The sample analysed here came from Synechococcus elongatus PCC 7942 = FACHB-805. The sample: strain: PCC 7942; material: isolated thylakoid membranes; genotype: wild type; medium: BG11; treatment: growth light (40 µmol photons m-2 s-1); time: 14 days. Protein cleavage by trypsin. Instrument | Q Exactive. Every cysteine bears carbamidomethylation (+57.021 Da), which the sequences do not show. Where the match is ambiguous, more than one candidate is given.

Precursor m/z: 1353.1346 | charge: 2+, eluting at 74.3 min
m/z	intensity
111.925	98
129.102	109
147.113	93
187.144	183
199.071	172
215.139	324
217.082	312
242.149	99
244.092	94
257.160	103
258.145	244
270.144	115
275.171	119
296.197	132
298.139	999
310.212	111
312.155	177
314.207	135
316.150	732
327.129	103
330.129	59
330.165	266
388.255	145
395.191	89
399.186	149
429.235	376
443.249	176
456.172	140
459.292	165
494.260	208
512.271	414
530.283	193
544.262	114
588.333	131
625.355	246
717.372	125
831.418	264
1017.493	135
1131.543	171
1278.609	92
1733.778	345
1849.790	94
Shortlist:
1) DTVLTLDVDPDNEFNWNEEALQK (high)
Modified residues: none
Molecular formula: C118H177N29O44
Mass error: +1.6 ppm
Intensity explained: 89%
Observed mass: 2704.255 Da
Specificity: one end was not made by the enzyme
Peak labels: 129.10: y1-H2O, 147.11: y1, 187.14: int LT-CO, 199.07: b2-H2O, 215.14: int LT, 217.08: b2, 242.15: int LQ, 244.09: int NE, 257.16: y2-H2O, 258.15: y2-NH3, 275.17: y2, 296.20: int TVL-H2O, 298.14: b3-H2O, 312.16: int VDP, 314.21: int TVL, 316.15: b3, 327.13: int PDN, 330.13: int DVD, 330.17: int TLD, 388.26: y3, 429.24: b4, 443.25: int LTLD, 456.17: int PDNE, 459.29: y4, 512.27: b5-H2O, 530.28: b5, 588.33: y5, 625.36: b6-H2O, 717.37: y6, 831.42: y7, 1017.49: y8, 1131.54: y9, 1278.61: y10, 1733.78: y14